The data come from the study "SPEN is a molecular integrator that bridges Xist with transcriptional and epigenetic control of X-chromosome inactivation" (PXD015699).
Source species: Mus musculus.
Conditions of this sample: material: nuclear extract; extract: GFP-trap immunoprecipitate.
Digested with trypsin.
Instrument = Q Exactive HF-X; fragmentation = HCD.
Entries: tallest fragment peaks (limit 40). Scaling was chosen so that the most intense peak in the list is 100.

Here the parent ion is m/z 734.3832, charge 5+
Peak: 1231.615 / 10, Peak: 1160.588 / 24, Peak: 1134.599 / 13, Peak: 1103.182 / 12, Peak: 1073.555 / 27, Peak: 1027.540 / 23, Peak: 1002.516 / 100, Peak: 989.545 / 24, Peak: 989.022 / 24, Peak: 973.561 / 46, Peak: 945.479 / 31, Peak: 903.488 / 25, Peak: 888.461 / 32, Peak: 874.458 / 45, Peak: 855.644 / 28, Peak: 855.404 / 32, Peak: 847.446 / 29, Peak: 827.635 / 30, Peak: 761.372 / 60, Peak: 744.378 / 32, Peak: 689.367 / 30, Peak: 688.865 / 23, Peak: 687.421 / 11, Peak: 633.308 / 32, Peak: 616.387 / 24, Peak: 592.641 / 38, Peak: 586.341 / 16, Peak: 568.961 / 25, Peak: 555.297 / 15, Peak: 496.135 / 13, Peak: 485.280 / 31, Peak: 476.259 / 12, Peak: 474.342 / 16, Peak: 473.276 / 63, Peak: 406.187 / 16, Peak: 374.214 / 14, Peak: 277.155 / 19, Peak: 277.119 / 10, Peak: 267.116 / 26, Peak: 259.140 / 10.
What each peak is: 374.21 y3 | 473.28 y4 | 687.42 y6 | 688.87 y12++ | 689.37 y12++ iso1 | 744.38 y13-NH3++ | 847.45 b14++ | 903.49 y8 | 1073.56 b18-H2O++ | 1134.60 y10
Top candidate: LRPLLEKWVEEADNNENLQEICKSETLVQAR, probability 60%; or something unlisted, probability 40%
Neutral mass: 3666.880 Da